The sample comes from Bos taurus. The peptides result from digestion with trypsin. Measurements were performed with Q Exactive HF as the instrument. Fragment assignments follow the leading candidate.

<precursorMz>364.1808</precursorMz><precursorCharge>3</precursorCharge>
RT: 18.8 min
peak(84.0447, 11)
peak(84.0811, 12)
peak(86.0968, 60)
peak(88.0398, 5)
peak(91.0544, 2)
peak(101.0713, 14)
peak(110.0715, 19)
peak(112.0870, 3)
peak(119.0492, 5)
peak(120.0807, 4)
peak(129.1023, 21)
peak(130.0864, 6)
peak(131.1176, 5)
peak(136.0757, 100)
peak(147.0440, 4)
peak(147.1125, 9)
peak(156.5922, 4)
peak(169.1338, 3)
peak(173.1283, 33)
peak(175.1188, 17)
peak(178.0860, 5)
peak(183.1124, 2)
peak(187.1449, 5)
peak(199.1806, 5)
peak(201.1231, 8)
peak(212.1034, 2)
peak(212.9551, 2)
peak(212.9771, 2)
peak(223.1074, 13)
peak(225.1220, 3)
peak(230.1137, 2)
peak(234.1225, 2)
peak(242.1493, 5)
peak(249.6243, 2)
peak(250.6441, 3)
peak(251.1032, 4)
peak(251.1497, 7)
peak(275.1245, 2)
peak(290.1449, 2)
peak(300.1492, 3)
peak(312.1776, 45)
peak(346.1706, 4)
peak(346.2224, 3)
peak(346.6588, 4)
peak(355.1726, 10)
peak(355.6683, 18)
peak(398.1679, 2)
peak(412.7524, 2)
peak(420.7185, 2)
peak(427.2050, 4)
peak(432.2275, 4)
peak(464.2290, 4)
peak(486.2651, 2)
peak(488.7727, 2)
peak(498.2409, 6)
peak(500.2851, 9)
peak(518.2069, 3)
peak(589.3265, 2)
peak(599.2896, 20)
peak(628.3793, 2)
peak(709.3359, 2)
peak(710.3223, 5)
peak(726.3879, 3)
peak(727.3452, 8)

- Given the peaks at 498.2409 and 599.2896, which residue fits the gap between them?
  That is a gap of 101.0487, so it matches threonine (T) (residue mass 101.0477).

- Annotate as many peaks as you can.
  m/z 84.0447: imm(Q-NH3)
m/z 86.0968: imm(L/I)
m/z 88.0398: imm(D)
m/z 101.0713: imm(Q)
m/z 110.0715: imm(H)
m/z 112.0870: imm(R-NH3)
m/z 136.0757: imm(Y)
m/z 156.5922: y2²⁺
m/z 173.1283: SL-CO internal
m/z 175.1188: y1
m/z 183.1124: SL-H2O internal
m/z 201.1231: SL internal
m/z 212.1034: QT-H2O internal
m/z 223.1074: a2
m/z 230.1137: QT internal
m/z 242.1493: LQ internal
m/z 249.6243: y4²⁺
m/z 251.1032: b2
m/z 300.1492: y5²⁺
m/z 312.1776: y2
m/z 355.1726: y6-H2O²⁺
m/z 355.6683: y6-NH3²⁺
m/z 420.7185: y7²⁺
m/z 427.2050: y3
m/z 498.2409: y4
m/z 599.2896: y5
m/z 709.3359: y6-H2O
m/z 710.3223: y6-NH3
m/z 727.3452: y6

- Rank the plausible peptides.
  YSLQTADHR
ID confidence: 99%